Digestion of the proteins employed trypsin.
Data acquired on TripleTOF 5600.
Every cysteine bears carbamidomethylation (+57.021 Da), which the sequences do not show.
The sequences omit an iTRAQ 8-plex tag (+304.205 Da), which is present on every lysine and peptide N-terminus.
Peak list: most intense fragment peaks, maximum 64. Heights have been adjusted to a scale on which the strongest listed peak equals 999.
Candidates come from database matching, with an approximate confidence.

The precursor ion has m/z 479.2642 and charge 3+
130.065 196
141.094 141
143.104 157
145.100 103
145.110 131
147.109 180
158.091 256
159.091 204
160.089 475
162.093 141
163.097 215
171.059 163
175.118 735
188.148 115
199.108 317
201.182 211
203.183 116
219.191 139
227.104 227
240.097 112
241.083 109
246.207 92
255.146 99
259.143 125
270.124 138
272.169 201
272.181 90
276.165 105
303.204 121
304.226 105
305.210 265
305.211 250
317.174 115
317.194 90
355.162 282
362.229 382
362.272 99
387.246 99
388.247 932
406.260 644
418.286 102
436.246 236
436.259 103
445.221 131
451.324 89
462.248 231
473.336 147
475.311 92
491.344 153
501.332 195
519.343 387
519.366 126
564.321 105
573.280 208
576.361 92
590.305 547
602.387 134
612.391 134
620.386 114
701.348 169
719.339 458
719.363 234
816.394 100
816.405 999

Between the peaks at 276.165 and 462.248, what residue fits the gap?
A residue mass of 186.079, that of tryptophan (W), matches the observed gap of 186.083.

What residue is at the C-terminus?
That is arginine (R).

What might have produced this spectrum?
TLTPEQWTR
Confidence: 0.99
Competing matches: none found

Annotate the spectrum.
158.091 = y1-NH3+, 159.091 = Imm-W, 175.118 = y1+, 199.108 = TP internal, 227.104 = PE internal, 259.143 = y2-NH3+, 276.165 = y2+, 305.211 = cleaved tag, 355.162 = PEQ internal, 406.260 = b1+, 445.221 = y3-NH3+, 462.248 = y3+, 491.344 = a2+, 501.332 = b2-H2O+, 519.343 = b2+, 573.280 = y4-NH3+, 590.305 = y4+, 602.387 = b3-H2O+, 620.386 = b3+, 701.348 = y5-H2O+, 719.339 = y5+, 816.405 = y6+

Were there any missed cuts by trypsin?
There are none.

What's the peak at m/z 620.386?
Peak m/z 620.386 -> b3+: the first 3 residues (TLT), charge 1+.